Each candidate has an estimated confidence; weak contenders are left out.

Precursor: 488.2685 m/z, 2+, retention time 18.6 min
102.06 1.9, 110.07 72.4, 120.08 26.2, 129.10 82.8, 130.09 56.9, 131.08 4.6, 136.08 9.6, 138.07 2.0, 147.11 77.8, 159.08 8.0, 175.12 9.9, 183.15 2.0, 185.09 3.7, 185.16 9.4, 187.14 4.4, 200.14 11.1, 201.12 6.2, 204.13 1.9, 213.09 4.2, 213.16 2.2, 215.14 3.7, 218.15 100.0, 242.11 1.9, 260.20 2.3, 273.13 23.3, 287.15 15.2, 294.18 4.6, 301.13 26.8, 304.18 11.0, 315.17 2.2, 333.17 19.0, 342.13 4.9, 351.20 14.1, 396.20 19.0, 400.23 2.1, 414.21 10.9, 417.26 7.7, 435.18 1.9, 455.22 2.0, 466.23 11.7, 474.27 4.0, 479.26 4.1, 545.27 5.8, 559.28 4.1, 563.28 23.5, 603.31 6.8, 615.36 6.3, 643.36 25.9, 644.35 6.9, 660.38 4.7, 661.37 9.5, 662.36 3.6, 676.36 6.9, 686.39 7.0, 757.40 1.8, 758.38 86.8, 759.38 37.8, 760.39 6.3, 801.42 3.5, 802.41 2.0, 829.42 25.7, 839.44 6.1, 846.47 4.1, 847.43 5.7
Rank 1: FRLPEN(deam)AK - very high
Mass error: +4.0 ppm | Share of listed intensity explained: 59% | Cleavages seen: 5 of 7 | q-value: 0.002 | Precursor neutral mass: 974.522 Da | Order taken from the database: F1-R2, P4-E5
Ions assigned:
| m/z | ion |
|---|---|
| 102.06 | immonium E |
| 120.08 | immonium F |
| 129.10 | y(1)-H2O |
| 130.09 | y(1)-NH3 |
| 147.11 | y(1) |
| 200.14 | y(2)-H2O |
| 201.12 | y(2)-NH3 |
| 218.15 | y(2) |
| 287.15 | b(2)-NH3 |
| 304.18 | b(2) |
| 315.17 | y(3)-H2O |
| 333.17 | y(3) |
| 400.23 | b(3)-NH3 |
| 417.26 | b(3) |
| 479.26 | parent-H2O(2+) |
| 559.28 | y(5) |
| 615.36 | a(5) |
| 643.36 | b(5) |
| 758.38 | b(6) |
| 801.42 | a(7) |
| 829.42 | b(7) |

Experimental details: Sample from Arabidopsis thaliana. The sample: strain: Col-0; material: seedling nuclei; time: 15-day-old seedlings; medium: MS medium with 1% sucrose; extract: nuclear protein extract. Proteins were cut into peptides with trypsin. The mass spectrometer was Q Exactive Plus.